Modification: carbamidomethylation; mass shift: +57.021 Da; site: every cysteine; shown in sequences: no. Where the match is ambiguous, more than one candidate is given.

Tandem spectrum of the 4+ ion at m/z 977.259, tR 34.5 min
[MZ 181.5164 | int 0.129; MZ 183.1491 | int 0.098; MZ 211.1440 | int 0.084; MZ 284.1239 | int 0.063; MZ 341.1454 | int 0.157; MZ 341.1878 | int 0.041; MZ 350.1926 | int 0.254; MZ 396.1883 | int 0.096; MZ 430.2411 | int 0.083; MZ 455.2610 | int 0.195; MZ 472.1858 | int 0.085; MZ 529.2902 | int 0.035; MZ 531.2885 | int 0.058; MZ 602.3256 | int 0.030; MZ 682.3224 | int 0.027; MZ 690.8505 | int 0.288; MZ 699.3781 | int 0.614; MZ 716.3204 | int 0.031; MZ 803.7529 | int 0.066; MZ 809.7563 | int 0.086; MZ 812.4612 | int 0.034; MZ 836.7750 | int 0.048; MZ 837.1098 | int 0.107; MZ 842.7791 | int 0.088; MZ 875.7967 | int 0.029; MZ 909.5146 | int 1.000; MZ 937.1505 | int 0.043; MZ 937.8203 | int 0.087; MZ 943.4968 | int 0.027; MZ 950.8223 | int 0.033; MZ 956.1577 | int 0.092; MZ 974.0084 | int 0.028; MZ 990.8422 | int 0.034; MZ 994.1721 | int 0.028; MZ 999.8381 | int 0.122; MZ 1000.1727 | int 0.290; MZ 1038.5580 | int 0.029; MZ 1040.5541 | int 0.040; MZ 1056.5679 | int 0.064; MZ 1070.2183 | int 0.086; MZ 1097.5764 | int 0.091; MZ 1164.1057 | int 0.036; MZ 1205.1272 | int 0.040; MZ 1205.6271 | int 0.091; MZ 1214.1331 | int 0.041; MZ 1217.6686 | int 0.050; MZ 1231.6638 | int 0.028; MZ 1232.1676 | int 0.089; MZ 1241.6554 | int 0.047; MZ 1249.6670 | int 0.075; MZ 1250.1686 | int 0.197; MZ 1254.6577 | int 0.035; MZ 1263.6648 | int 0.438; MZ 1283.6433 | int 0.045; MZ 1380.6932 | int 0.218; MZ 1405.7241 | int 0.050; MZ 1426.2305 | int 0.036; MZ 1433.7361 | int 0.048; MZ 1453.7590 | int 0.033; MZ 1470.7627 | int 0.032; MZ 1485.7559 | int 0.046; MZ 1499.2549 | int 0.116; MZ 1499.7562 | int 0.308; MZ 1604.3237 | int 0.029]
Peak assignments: 430.24 y4, 531.29 y5 +T, 602.33 y6 +A, 699.38 y7 +P, 350.19 y7++, 812.46 y8 +L, 909.51 y9 +P, 455.26 y9++, 1040.55 y10 +M, 1097.58 y11 +G, 1283.64 y13 +GE, 1380.69 y14 +P, 690.85 y14++, 950.82 y28+++, 716.32 b6, 1056.57 b9 +LKV, 1214.13 b22++, 809.76 b22+++, 1263.66 b23++ +V, 842.78 b23+++, 937.15 b26+++ +PGE, 1433.74 b27++ +G, 956.16 b27+++, 1499.25 b28++ +M, 999.84 b28+++, 1604.32 b30++ +PL, 341.19 y7-H2O++, 1038.56 b9-H2O, 1249.67 b11-NH3, 1205.13 b22-H2O++, 1205.63 b22-NH3++, 1254.66 b23-H2O++, 183.15 int. PI-CO, 211.14 int. PI, 284.12 int. PGE, 341.15 int. PGEG, 472.19 int. PGEGM, 1000.17 b28+++ M+1, 1499.76 b28++ M+1
Candidate sequences:
1) TLDDRDLKVPISDIM[+15.9949]RPGSSLTVPGEGMPLPATPSAR 90%
PTMs: oxidation on M15 | Molecular formula: C167H281N47O56S2 | Theoretical neutral mass: 3905.0027 Da | Share of listed intensity explained: 79% | Bond coverage: 13 of 36 | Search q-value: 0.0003

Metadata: Taxonomy: Chlamydomonas reinhardtii. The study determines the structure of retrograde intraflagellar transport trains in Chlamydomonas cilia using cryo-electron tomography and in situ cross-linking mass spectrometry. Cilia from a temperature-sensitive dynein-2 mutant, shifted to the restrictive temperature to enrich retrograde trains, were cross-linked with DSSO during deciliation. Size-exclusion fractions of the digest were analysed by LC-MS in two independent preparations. Deciliated cilia cross-linked in situ with 1 mM DSSO, acetone precipitated, reduced, alkylated, digested with trypsin/LysC, C18 desalted, fractionated by Superdex 30 size exclusion chromatography; Orbitrap Eclipse LC-MS with FAIMS at several compensation voltages. Recorded for this sample: strain: CC-4422 (dhc1b-3, mt+); genotype: dhc1b-3 temperature-sensitive dynein-2 heavy chain mutant; material: cilia; treatment: 34 °C for 10 hours, in situ DSSO cross-linking; medium: Tris-acetate-phosphate (TAP); extract: DSSO cross-linked peptides, size exclusion chromatography fraction; fraction: SEC B2. The protease used was trypsin. Which instrument? Orbitrap Eclipse.